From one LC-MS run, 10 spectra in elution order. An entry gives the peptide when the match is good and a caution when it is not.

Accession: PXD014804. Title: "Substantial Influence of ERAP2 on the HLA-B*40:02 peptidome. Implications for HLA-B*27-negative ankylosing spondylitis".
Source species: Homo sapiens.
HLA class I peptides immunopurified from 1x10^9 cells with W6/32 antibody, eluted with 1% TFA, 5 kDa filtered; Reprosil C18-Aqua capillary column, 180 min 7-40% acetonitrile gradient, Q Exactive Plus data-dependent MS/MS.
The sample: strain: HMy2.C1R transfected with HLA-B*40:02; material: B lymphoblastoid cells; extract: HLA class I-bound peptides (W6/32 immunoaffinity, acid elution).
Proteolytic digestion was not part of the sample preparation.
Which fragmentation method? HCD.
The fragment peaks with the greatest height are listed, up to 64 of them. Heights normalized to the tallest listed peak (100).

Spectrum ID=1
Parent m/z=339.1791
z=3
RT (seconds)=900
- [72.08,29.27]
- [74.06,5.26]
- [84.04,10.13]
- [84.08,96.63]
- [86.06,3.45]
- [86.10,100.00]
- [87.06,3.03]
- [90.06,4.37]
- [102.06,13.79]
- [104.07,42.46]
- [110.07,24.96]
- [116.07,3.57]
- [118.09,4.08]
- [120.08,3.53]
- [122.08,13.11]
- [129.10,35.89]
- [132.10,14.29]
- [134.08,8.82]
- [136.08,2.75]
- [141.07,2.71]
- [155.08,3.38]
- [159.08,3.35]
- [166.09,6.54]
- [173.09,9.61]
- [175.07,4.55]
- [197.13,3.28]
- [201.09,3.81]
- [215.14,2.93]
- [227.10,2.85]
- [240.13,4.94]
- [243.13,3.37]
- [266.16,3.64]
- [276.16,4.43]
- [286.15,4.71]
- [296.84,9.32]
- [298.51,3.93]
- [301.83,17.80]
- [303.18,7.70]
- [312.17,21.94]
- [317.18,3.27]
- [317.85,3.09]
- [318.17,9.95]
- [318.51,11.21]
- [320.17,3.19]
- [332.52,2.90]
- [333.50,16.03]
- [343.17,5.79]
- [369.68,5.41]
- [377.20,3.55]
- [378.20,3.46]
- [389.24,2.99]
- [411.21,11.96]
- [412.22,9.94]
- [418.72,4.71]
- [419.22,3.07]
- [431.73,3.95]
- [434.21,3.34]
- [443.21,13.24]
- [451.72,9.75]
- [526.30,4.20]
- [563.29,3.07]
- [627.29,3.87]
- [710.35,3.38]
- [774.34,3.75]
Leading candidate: KDM(ox)VHKEL
Conf.: likely
Peak assignments:
- immonium L/I, 86.10
- immonium K-NH3, 84.08
- immonium V, 72.08
- immonium H, 110.07
- p-NH3³⁺, 333.50
- y_1, 132.10
- immonium E, 102.06
- immonium E-H2O, 84.04
- b_6-NH3²⁺, 369.68
- y_4, 526.30
- b_5, 627.29
- b_6²⁺, 378.20
- y_2-H2O, 243.13
- b_7-NH3²⁺, 434.21
- p-CH4SO³⁺, 317.85
- b_5-CH4SO, 563.29
- y_3, 389.24
- b_2-NH3, 227.10

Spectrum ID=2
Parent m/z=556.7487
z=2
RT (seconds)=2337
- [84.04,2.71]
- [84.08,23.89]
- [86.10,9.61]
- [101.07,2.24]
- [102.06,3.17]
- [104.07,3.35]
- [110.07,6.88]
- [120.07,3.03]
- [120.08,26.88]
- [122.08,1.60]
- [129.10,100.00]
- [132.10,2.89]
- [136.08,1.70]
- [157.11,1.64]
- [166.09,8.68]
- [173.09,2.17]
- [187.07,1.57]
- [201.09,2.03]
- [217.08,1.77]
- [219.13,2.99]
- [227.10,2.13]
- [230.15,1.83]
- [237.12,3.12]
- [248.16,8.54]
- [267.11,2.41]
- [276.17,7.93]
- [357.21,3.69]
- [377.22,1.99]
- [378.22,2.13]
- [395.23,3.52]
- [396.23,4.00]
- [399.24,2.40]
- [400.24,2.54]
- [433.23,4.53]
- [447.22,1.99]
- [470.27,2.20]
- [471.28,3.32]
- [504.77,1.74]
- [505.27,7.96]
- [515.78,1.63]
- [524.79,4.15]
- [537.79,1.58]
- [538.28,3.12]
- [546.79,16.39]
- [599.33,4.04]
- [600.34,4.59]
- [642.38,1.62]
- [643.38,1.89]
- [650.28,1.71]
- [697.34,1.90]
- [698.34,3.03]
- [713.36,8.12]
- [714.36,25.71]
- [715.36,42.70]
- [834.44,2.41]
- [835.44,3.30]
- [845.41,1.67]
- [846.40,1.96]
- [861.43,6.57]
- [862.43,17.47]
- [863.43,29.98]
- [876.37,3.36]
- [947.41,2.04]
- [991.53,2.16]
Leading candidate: KEGTM(ox)SPEAF
Conf.: unlikely
Peak assignments:
- immonium F, 120.08
- immonium K-NH3, 84.08
- y_1, 166.09
- b_8, 876.37
- immonium E, 102.06
- y_2, 237.12
- immonium E-H2O, 84.04
- b_9, 947.41
- a_2, 230.15
- b_6, 650.28

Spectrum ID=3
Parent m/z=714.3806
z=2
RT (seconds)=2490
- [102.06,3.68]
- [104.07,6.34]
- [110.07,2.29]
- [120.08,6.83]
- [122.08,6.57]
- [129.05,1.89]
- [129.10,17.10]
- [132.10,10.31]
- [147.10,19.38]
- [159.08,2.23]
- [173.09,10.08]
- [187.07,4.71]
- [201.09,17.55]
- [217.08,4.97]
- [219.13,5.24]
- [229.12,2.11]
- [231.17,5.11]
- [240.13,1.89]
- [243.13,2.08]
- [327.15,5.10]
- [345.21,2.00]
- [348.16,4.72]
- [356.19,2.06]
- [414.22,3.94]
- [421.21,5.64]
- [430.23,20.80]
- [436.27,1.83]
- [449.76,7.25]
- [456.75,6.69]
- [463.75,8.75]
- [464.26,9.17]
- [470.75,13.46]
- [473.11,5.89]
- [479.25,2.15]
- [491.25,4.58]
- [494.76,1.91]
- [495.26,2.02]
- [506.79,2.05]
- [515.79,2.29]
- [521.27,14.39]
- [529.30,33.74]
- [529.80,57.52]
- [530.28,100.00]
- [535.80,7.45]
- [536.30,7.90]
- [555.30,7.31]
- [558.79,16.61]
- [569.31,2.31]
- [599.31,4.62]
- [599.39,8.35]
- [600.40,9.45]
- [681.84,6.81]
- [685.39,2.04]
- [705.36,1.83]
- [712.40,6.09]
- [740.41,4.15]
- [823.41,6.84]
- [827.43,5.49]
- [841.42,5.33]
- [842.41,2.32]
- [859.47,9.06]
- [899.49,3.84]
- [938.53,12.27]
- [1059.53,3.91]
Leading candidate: none found

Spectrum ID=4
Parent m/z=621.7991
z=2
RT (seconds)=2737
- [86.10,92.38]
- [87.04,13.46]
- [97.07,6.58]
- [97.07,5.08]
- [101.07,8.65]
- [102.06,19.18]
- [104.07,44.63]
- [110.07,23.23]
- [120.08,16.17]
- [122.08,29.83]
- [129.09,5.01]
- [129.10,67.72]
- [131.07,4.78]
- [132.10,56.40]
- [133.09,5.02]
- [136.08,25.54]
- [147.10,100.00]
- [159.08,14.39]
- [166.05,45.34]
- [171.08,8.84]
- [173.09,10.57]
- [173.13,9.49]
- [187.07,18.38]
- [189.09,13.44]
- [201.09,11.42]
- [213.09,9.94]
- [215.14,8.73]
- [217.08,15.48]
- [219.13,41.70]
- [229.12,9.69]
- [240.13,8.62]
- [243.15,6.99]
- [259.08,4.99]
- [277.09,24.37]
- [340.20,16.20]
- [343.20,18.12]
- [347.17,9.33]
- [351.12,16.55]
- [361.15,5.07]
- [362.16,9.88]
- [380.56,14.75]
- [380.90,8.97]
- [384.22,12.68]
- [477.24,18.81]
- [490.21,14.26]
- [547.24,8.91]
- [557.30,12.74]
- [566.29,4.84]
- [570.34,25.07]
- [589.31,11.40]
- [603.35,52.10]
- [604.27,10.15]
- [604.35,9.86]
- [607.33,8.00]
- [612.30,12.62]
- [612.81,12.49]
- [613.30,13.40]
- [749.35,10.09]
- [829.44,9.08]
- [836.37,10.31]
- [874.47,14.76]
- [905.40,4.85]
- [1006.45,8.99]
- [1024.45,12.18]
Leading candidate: KEFSAGESSTSL
Conf.: probable
PTMs: none
Error: +4.9 ppm
Bond coverage: 4 of 11
Protein: Oxidative stress-responsive serine-rich protein 1 (OSER1, Q9NX31)
Peak assignments:
- immonium L/I, 86.10
- y_1, 132.10
- y_2, 219.13
- immonium E, 102.06
- immonium F, 120.08
- b_10, 1024.45
- b_8, 836.37
- b_7, 749.35
- b_10-H2O, 1006.45
- b_11-H2O²⁺, 547.24
- b_2-H2O, 240.13
- b_9-H2O, 905.40

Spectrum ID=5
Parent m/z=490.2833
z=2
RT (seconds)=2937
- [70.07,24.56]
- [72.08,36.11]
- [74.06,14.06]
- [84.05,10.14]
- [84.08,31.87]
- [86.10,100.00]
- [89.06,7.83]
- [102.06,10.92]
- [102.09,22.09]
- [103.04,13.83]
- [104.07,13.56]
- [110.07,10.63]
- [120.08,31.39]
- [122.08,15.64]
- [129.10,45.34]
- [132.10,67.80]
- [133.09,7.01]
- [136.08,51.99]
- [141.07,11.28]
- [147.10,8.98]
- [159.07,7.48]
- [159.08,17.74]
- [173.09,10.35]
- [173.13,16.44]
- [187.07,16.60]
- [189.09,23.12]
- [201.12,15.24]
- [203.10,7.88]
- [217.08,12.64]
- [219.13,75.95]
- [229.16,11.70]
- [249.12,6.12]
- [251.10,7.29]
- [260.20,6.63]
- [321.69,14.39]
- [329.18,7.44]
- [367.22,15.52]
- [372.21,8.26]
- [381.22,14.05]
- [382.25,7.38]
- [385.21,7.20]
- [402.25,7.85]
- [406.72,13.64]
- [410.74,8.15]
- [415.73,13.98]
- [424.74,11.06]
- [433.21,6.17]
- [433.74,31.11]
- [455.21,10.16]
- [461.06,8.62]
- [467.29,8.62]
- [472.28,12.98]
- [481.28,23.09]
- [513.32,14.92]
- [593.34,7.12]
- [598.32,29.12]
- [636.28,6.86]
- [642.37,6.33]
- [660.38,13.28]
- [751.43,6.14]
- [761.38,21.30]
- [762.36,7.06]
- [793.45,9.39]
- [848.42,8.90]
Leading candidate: REVKFTSL
Conf.: probable
PTMs: none
Error: +2.3 ppm
Bond coverage: 5 of 7
Protein: Membrane cofactor protein (CD46, P15529)
Peak assignments:
- immonium L/I, 86.10
- y_2, 219.13
- y_1, 132.10
- immonium V, 72.08
- immonium K-NH3, 84.08
- immonium F, 120.08
- int TS, 189.09
- p-H2O²⁺, 481.28
- y_2-H2O, 201.12
- b_4, 513.32
- b_5-H2O²⁺, 321.69
- immonium T, 74.06
- b_6²⁺, 381.22
- b_7-H2O²⁺, 415.73
- b_5, 660.38
- b_7²⁺, 424.74
- immonium E, 102.06
- immonium E-H2O, 84.05
- b_6-H2O²⁺, 372.21
- b_3, 385.21
- b_5-H2O, 642.37
- int FT, 249.12
Another precursor seems to contribute: KEAPTAYSL, 2+, precursor 490.26. Ions: b_3 329.18, b_6 598.32, b_7 761.38, b_8 848.42

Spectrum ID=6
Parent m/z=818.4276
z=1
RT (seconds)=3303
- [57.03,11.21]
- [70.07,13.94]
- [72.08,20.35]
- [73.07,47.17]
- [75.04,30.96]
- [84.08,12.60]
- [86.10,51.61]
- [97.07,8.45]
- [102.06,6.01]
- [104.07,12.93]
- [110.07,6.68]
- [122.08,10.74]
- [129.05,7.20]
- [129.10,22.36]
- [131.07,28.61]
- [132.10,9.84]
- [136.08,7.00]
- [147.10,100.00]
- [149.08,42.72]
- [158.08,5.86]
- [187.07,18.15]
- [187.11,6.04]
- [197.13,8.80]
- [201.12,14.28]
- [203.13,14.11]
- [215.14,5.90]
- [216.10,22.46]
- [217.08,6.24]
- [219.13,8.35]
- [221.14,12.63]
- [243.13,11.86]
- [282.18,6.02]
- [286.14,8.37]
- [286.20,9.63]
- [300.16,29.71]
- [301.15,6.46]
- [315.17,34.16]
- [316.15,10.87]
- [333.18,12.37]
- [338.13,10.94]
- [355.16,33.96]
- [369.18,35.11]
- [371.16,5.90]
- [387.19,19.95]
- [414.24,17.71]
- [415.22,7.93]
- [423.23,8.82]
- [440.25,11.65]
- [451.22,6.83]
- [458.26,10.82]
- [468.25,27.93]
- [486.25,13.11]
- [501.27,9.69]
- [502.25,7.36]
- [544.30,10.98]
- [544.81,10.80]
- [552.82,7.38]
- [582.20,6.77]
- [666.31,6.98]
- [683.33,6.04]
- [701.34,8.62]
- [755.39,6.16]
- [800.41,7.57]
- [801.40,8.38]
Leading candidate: GEVTVGGSI
Conf.: probable
Close rivals: SPTTVNSL, unlikely
More than one sequence is compatible with the scan.
PTMs: none
Error: +2.7 ppm
Bond coverage: 6 of 8
Protein: Myosin-binding protein C, cardiac-type (MYBPC3, Q14896)
Peak assignments for the leading candidate:
- immonium L/I, 86.10
- b_4-H2O, 369.18
- y_4-H2O, 315.17
- b_5-H2O, 468.25
- immonium V, 72.08
- b_4, 387.19
- b_2, 187.07
- y_5-H2O, 414.24
- y_2-H2O, 201.12
- b_5, 486.25
- y_4, 333.18
- y_1, 132.10
- p-NH3, 801.40
- b_3, 286.14
- y_2, 219.13
- p-H2O, 800.41
- immonium E, 102.06

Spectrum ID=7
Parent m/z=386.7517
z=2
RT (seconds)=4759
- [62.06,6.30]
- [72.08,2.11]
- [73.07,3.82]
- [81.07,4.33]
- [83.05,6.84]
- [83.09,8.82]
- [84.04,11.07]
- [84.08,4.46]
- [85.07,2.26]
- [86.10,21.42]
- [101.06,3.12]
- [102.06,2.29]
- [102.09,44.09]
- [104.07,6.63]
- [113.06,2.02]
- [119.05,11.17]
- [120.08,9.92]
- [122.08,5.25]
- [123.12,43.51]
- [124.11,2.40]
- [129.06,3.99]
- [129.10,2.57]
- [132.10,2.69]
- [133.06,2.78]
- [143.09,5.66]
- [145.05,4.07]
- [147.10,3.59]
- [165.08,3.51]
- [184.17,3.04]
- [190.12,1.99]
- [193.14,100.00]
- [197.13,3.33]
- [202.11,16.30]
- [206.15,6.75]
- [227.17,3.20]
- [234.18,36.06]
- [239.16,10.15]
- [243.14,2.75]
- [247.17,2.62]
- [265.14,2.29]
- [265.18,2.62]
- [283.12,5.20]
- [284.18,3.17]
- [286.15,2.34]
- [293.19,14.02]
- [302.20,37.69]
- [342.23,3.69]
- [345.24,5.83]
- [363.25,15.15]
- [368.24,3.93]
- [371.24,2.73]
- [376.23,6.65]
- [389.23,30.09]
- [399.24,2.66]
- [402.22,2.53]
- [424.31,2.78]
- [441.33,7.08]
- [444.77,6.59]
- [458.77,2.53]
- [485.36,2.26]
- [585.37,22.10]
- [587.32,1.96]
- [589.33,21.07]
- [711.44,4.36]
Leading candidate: unknown

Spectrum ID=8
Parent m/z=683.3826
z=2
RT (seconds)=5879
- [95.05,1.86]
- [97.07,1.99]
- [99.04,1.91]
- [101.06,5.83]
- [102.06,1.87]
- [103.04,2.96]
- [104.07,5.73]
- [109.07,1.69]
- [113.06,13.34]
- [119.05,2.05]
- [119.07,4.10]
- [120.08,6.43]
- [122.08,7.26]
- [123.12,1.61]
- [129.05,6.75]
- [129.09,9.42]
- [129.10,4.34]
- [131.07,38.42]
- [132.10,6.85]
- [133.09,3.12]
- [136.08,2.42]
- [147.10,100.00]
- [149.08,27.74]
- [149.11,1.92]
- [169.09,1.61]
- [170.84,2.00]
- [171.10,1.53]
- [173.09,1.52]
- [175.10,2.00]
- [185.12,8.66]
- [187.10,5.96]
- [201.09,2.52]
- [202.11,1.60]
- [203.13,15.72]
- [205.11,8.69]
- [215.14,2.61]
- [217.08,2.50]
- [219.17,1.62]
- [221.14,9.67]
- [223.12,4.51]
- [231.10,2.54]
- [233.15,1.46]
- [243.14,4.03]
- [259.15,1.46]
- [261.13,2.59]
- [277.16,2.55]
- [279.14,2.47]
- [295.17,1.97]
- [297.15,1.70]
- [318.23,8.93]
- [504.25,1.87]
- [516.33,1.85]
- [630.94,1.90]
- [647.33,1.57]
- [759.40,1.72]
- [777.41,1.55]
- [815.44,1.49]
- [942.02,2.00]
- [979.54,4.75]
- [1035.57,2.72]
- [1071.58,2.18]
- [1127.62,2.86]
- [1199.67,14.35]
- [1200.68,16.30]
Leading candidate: no reliable match

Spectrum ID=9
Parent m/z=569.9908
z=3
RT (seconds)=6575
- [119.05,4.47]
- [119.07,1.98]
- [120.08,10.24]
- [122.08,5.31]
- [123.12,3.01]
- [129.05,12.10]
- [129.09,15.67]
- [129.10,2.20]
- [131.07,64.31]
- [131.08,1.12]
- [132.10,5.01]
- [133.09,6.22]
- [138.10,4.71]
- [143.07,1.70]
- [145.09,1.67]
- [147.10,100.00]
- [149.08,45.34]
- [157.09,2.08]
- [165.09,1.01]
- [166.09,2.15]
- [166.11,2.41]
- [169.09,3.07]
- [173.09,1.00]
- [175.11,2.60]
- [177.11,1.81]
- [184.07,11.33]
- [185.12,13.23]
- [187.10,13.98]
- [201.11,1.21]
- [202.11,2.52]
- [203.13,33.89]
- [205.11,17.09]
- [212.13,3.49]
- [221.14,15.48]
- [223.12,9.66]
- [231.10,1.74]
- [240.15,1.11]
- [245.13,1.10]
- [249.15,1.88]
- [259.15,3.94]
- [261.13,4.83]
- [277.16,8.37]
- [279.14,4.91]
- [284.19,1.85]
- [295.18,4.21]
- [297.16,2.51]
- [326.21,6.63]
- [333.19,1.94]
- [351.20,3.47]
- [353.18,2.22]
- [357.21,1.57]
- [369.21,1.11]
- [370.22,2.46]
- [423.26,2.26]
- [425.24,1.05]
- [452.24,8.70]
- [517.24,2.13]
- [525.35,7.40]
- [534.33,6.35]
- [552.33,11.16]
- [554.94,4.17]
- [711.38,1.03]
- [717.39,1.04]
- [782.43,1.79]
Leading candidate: unassigned

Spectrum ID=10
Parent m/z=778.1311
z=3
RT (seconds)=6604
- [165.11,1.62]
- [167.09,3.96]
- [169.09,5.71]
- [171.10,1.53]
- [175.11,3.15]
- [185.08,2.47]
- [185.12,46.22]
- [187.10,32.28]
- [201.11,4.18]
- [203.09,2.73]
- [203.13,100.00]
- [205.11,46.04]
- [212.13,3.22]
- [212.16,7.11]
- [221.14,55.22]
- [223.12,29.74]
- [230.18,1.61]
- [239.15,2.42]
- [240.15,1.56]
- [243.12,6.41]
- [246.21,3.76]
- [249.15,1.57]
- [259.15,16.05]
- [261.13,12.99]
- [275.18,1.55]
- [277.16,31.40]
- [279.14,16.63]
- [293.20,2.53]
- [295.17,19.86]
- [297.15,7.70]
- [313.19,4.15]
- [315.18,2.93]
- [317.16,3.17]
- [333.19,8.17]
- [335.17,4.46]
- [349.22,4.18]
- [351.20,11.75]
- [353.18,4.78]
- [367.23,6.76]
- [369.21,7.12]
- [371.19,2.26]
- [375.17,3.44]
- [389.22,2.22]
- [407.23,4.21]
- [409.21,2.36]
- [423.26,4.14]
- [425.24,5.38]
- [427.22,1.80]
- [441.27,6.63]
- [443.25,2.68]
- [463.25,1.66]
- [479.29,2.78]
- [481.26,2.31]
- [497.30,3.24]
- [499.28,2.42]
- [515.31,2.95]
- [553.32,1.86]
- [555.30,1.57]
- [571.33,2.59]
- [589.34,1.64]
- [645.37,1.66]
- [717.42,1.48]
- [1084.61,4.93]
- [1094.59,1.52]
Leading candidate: not identified